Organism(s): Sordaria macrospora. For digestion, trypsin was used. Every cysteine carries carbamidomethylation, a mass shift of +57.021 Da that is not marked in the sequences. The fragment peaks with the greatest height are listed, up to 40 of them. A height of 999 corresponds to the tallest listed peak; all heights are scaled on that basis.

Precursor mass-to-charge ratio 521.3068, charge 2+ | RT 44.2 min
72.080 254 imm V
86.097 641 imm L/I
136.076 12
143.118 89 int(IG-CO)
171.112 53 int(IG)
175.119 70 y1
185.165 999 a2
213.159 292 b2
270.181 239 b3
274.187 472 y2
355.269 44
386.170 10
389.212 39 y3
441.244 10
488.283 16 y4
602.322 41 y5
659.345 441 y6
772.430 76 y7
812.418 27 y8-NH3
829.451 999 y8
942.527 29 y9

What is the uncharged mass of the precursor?
A neutral mass of 1040.599 Da follows from (m/z − 1.00728) × 2.

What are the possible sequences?
VIGIGNVDVR, confident, 99%

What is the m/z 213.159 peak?
What appears at m/z 213.159 is b2, namely the first 2 residues (VI), charge 1+.